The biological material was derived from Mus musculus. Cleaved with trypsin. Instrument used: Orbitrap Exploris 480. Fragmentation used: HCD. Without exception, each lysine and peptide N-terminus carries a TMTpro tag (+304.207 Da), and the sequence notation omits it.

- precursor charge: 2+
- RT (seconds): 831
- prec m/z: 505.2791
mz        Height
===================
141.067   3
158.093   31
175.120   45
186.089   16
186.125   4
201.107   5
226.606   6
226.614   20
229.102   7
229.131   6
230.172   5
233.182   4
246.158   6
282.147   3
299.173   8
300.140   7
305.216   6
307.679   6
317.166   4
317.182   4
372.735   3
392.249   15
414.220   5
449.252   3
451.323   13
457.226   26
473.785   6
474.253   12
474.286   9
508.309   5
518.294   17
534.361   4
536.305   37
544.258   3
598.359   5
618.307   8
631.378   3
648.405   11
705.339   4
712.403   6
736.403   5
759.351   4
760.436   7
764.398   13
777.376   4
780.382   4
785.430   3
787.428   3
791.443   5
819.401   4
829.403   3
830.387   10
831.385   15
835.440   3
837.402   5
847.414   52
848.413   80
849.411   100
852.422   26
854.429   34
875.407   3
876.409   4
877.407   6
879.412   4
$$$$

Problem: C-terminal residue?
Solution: Arginine [R].

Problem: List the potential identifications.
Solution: SGSPMAR, 0.90

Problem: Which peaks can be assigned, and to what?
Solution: 175.12 is y1 | 536.31 is b3 | 158.09 is y1-NH3 | 457.23 is y4-NH3 | 518.29 is b3-H2O | 392.25 is b1 | 764.40 is b5 | 474.25 is y4 | 618.31 is y6 | 300.14 is PMA internal | 246.16 is y2 | 305.22 is cleaved tag | 229.13 is y2-NH3 | 736.40 is a5 | 508.31 is a3 | 544.26 is y5-NH3 | 835.44 is b6

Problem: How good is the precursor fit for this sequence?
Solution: From the calculated m/z, 505.2746, an error of +8.8 ppm follows.

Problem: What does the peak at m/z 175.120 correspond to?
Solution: m/z 175.120, ion y1, the last residue (R), charge 1+.